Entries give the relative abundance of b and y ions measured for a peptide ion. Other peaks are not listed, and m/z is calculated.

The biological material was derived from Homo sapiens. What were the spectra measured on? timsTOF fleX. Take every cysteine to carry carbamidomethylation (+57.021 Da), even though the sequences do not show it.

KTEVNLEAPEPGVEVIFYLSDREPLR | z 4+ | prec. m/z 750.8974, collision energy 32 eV
343.198; 35 b6++
385.256; 37 y3
407.719; 86 b7++
436.733; 54 y7++
443.237; 40 b8++
458.261; 32 b4
491.764; 56 b9++
556.285; 48 b10++
572.304; 38 b5
574.807; 40 y9++
633.322; 45 b12++
648.341; 82 y10++
670.399; 29 y5
685.388; 57 b6
704.883; 79 y11++
754.417; 37 y12++
814.430; 49 b7
818.938; 50 y13++
853.454; 59 b16++
868.473; 24 y14++
872.458; 45 y7
885.468; 100 b8
896.983; 47 y15++
945.510; 81 y16++
985.543; 38 y8
1010.031; 68 y17++
1058.557; 50 y18++
1094.076; 44 y19++
1111.563; 9 b10
1321.695; 19 y23++

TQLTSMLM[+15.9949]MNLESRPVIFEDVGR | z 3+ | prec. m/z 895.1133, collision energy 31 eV
444.245; 63 b4
531.277; 36 b5
662.318; 86 b6
722.347; 63 y6
775.402; 43 b7
815.931; 76 y14++
826.894; 73 b14++
934.499; 93 y8
1055.031; 68 b18++
1077.031; 100 y18++
1171.071; 80 y20++
1227.613; 50 y21++

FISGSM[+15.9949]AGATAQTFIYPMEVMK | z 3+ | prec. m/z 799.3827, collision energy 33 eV
639.281; 85 b6
710.318; 100 b7
734.358; 89 y6
767.339; 47 b8
838.376; 100 b9
879.434; 25 y16++
897.421; 58 y7
1010.461; 45 b11
1010.505; 87 y8
1157.573; 21 y9
1258.621; 38 y10

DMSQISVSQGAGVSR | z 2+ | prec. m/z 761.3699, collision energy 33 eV
462.165; 53 b4
575.249; 79 b5
662.281; 44 b6
674.358; 87 y7
761.350; 74 b7
761.390; 100 y8
860.458; 32 y9
947.490; 69 y10

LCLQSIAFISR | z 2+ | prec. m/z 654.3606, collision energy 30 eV
274.122; 28 b2
375.235; 57 y3
387.206; 21 b3
515.265; 100 b4
522.303; 82 y4
593.341; 69 y5
602.297; 21 b5
706.425; 63 y6
715.381; 49 b6
786.418; 21 b7
793.457; 92 y7
921.515; 49 y8
1034.599; 43 y9
1046.570; 50 b9
1194.630; 14 y10

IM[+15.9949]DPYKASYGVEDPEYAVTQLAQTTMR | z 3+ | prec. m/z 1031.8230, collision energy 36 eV
376.154; 64 b3
407.207; 69 y3
508.255; 37 y4
707.350; 42 y6
820.435; 27 y7
835.402; 52 b7
948.493; 40 y8
973.430; 36 b17++
1022.964; 39 b18++
1049.541; 37 y9
1194.059; 16 b21++
1219.646; 100 y11
1344.131; 64 b24++
1359.658; 51 y24++

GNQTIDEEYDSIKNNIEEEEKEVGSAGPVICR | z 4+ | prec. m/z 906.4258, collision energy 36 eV
335.150; 54 y2
351.192; 75 y6++
401.178; 41 b4
448.234; 8 y3
514.262; 61 b5
629.289; 9 b6
644.355; 44 y5
701.361; 62 y13++
701.376; 88 y6
758.332; 31 b7
765.883; 47 y14++
772.413; 39 y7
830.404; 100 y15++
859.445; 8 y8
861.384; 42 b15++
894.925; 81 y16++
916.467; 57 y9
1008.489; 69 y18++
1015.535; 59 y10
1050.438; 32 b9
1065.510; 36 y19++
1144.578; 14 y11

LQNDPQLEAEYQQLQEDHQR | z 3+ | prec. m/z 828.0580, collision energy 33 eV
471.220; 100 b4
672.818; 74 y10++
684.306; 49 y5
696.331; 66 b6
809.415; 91 b7
837.379; 78 y13++
1006.477; 42 y16++
1063.990; 75 y17++
1121.012; 74 y18++

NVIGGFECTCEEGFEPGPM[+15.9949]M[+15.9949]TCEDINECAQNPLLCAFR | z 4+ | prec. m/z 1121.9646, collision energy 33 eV
327.203; 24 b3
393.224; 25 y3
495.763; 23 y8++
553.255; 31 y4
666.339; 20 y5
717.357; 28 b7
876.476; 29 y7
990.519; 19 y8
1118.578; 25 y9
1138.466; 100 b10
1189.615; 45 y10
1349.645; 28 y11
1378.584; 38 y23++
1396.551; 5 b12
1453.572; 11 b13
1600.641; 26 b14

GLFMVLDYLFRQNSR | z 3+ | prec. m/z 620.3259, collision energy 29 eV
504.252; 55 y4
542.288; 67 y8++
660.354; 100 y5
661.374; 63 b6
799.413; 80 b13++
920.506; 9 y7
939.464; 45 b8
1355.718; 52 b11

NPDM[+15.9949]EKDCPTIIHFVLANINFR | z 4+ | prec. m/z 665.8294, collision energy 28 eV
322.187; 100 y2
436.230; 27 y3
549.314; 73 y4
603.208; 35 b5
663.357; 48 y5
734.394; 77 y6
784.348; 55 b13++
847.478; 75 y7
907.416; 84 b15++
946.547; 25 y8
999.477; 47 b17++
1006.360; 21 b8

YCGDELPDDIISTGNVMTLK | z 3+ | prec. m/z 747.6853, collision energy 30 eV
324.101; 49 b2
361.245; 94 y3
432.236; 100 y8++
475.752; 24 y9++
492.285; 44 y4
496.150; 17 b4
532.294; 53 y10++
588.836; 56 y11++
591.353; 56 y5
625.192; 41 b5
646.350; 51 y12++
705.396; 44 y6
738.276; 38 b6
752.390; 64 y14++
762.418; 65 y7
835.329; 33 b7
863.466; 53 y8
950.356; 28 b8
950.498; 67 y9
959.477; 61 y18++
1063.582; 71 y10
1065.383; 56 b9
1178.467; 41 b10
1291.551; 10 b11
1378.583; 25 b12

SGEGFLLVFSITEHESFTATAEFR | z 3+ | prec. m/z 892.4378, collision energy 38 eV
274.103; 86 b3
478.193; 100 b5
591.277; 13 b6
694.352; 46 y6
704.361; 51 b7
759.385; 92 b14++
763.350; 99 y13++
795.400; 12 y7
803.430; 53 b8
819.892; 95 y14++
863.408; 97 y15++
936.942; 71 y16++
942.468; 59 y8
986.476; 99 y17++
991.481; 68 b18++
1037.530; 78 b10
1043.018; 86 y18++
1099.560; 68 y19++
1150.614; 16 b11
1295.601; 84 y11